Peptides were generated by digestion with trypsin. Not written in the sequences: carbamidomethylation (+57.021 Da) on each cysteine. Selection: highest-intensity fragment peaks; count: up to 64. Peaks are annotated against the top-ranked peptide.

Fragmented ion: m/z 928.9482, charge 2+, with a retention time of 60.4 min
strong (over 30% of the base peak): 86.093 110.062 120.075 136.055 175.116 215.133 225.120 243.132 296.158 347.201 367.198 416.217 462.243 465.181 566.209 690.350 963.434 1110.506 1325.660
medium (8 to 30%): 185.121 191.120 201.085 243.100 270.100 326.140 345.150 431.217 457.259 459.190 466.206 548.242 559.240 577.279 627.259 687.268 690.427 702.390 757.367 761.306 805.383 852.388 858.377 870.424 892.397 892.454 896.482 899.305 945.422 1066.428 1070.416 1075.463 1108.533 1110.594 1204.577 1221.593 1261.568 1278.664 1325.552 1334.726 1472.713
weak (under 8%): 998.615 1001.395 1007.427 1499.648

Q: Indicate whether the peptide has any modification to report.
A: No, none to report.

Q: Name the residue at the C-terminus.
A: Arginine (R).

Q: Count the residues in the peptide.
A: It has 17 residues.

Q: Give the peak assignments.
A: 175.116 y1+; 347.201 y3+; 462.243 y4+; 577.279 y5+; 690.350 y6+; 805.383 y7+; 892.397 y8+; 963.434 y9+; 1110.506 y10+; 1325.552 y12+; 1472.713 y13+; 243.132 b2+; 559.240 y5-H2O+; 945.422 y9-H2O+; 225.120 b2-H2O+; 296.158 b3-H2O+; 367.198 b4-H2O+; 215.133 a2+

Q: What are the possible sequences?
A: ELAAFSQFASDLDDATR
Confidence: almost certain

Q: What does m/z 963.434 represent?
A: The signal at m/z 963.434 is annotated y9+: the last 9 residues (ASDLDDATR), charge 1+.

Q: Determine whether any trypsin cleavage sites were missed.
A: None present.

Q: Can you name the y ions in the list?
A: y1, y3, y4, y5, y6, y7, y8, y9, y10, y12 and y13.

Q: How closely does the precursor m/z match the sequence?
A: Theory gives m/z 928.9367; the error is then +12.4 ppm.